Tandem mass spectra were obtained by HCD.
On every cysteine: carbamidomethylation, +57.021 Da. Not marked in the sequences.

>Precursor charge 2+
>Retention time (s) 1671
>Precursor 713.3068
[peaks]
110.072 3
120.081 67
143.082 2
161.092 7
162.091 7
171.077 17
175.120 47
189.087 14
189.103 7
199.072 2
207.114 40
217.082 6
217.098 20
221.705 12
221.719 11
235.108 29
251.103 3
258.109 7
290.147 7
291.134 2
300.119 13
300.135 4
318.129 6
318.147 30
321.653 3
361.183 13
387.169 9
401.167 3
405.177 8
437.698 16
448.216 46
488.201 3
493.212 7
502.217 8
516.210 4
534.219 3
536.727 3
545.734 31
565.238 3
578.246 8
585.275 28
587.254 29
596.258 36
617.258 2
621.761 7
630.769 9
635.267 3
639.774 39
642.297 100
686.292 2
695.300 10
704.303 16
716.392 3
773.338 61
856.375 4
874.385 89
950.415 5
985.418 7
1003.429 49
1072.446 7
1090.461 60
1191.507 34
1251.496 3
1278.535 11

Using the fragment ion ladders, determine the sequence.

Neutral mass 1424.599 Da (precursor m/z 713.3068, 2+).

In the y series, reading runs from the C-terminus and begins at water plus a proton (19.018):
y1 175.120: +156.102 = R
y2 290.147: +115.027 = D
y3 361.183: +71.036 = A
y4 448.216: +87.033 = S
y5 585.275: +137.059 = H
y6 642.297: +57.022 = G
y7 773.338: +131.041 = M
y8 874.385: +101.047 = T
y9 1003.429: +129.044 = E
y10 1090.461: +87.032 = S
y11 1191.507: +101.046 = T
y12 1278.535: +87.028 = S
Remainder from the last y ion to MH+: 147.07 = F

Series: b; read from: N-terminus; start: a proton (1.007):
b2 235.108: +234.101 = possibly A + Y, or F + S, or H + P (order not shown)
b 1251.496: +1016.388 = an unassigned stretch
Remaining mass between the last b ion and MH+ - H2O: 156.10 = R

The peptide assignment is FSTSETMGHSADR, for which the calculated mass is 1424.599 Da.

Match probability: 0.99
Matched peaks: 642.297 y6; 874.385 y8; 120.081 immonium F; 773.338 y7; 1090.461 y10; 1003.429 y9; 175.120 y1; 448.216 y4; 207.114 a2; 639.774 y12 2+; 596.258 y11 2+; 1191.507 y11; 545.734 y10 2+; 318.147 b3-H2O; 235.108 b2; 587.254 y11-H2O 2+; 585.275 y5; 217.098 b2-H2O; 171.077 int. ST-H2O; 704.303 prec-H2O 2+; 437.698 y8 2+; 189.087 int. ST; 361.183 y3; 300.119 int. TSE-H2O; 1278.535 y12; 387.169 y7 2+; 630.769 y12-H2O 2+; 502.217 y9 2+; 405.177 b4-H2O; 985.418 y9-H2O; 1072.446 y10-H2O; 290.147 y2; 493.212 y9-H2O 2+; 161.092 int. ST-CO; 217.082 int. SE; 318.129 int. TSE; 856.375 y8-H2O; 635.267 b6-H2O; 534.219 b5-H2O; 536.727 y10-H2O 2+; 110.072 immonium H; 321.653 y6 2+; 1251.496 b12; 199.072 int. SE-H2O